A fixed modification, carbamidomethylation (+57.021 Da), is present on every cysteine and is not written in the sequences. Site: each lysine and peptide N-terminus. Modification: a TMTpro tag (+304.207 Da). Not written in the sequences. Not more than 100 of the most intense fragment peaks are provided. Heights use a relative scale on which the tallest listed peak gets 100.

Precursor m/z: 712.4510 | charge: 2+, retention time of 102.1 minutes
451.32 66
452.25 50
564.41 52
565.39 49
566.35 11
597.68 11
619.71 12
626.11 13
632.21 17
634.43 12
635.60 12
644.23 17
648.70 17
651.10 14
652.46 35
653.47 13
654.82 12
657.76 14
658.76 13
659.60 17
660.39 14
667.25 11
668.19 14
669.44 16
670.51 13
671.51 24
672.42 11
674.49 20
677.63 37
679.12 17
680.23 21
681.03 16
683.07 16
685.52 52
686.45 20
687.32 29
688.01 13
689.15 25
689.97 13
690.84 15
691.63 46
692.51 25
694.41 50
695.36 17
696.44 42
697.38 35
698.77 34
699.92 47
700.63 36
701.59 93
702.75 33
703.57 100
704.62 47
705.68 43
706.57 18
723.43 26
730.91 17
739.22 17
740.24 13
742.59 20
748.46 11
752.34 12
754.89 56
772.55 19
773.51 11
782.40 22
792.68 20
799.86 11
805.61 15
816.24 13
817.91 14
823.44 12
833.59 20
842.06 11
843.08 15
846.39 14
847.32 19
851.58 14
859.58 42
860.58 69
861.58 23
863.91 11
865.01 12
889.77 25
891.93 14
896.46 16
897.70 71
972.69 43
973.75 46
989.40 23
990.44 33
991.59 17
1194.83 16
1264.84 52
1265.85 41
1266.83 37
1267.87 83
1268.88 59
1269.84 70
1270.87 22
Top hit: FLSAHLK (99%)
Modifications: only the fixed ones
Precursor error: +2.1 ppm
Cleavages seen: 6 of 6
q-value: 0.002
Protein's organism: Homo sapiens
Neutral mass: 1422.887 Da
Peak labels:
y1: 451.32
y2: 564.41
y3: 701.59
y4: 772.55
y5: 859.58
y6: 972.69
b3: 652.46
b4: 723.43
b5: 860.58
b6: 973.75
b3-H2O: 634.43
p-H2O 2+: 703.57
b3 iso1: 653.47
y3 iso1: 702.75
y4 iso1: 773.51
b5 iso1: 861.58

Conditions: Source organism: Homo sapiens. Biotin labeling (500 µM, 1 h), streptavidin pulldown, on-bead trypsin digestion, TMT10plex labeling, high-pH reversed-phase fractionation into 8 fractions; nano-LC C18 on Orbitrap Fusion with multinotch SPS-MS3; Proteome Discoverer 2.4. Sample details: strain: HEK293A; material: cells; extract: streptavidin pulldown of biotinylated proteins; multiplexed conditions: Galphaq(Q209L)-TurboID, Galphaq(wild type)-TurboID, TurboID-CaaX control. Proteolytic enzyme: trypsin. The measurements used Orbitrap Fusion as the mass spectrometer and CID for fragmentation. MS2 resolution: low (0.5 m/z tolerance).